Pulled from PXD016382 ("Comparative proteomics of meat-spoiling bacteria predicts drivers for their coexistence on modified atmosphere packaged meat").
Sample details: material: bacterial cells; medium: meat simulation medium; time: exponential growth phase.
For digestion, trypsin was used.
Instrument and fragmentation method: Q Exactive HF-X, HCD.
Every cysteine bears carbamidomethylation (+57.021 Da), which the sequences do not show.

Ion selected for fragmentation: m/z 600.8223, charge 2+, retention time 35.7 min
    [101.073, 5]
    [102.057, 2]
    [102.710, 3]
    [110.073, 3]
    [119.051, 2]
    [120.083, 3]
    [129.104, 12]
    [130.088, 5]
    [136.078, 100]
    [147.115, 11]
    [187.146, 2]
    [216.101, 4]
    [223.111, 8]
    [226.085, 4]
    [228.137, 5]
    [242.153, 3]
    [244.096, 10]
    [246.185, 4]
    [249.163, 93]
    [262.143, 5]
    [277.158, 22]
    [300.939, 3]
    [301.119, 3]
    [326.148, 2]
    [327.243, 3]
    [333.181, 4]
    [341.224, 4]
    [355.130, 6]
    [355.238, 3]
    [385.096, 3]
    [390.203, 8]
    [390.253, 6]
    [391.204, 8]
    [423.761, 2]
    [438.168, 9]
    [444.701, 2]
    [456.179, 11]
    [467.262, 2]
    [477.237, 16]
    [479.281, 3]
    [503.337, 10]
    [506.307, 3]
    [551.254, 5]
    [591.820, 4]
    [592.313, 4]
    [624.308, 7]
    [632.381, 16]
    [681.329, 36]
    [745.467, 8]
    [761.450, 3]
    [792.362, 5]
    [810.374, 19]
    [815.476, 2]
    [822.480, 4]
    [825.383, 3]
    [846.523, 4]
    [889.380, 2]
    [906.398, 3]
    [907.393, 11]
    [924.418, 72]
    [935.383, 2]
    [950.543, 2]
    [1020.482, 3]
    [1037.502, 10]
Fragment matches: Imm-Q = 101.073, Imm-E = 102.057, y1-H2O = 129.104, y1-NH3 = 130.088, y1 = 147.115, b3 = 355.130, y3 = 390.253, y7 2+ = 423.761, b4-H2O = 438.168, b4 = 456.179, y8-NH3 2+ = 479.281, y4 = 503.337, b5-H2O = 551.254, prec-H2O 2+ = 591.820, prec-NH3 2+ = 592.313, y5 = 632.381, y6 = 745.467, y7 = 846.523, b9-NH3 = 1037.502
Leading candidate: (pyro)-QDQTLEISRK
Match confidence: 99%
Alternatives: nothing close
PTMs: cyclisation to pyroglutamate on the N-terminus; Calculated mass: 1199.6146 Da; Error: +12.8 ppm; Share of listed intensity explained: 21%; Bonds covered: 6 of 9; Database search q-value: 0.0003; Source protein: Iron-containing alcohol dehydrogenase (RAK27_15485, A0AAW9K951); Organism: Carnobacterium maltaromaticum; Precursor neutral mass: 1199.630 Da; Stretches of unproven order: Q1-Q3, S8-R9
Probably co-isolated: YLNEGFSGGEK, charge 2, m/z 600.79; its peaks: b2 = 277.158, y3 = 333.181, y4 = 390.203, b3 = 391.204, y5 = 477.237, y6 = 624.308, y7 = 681.329, y8 = 810.374, y9 = 924.418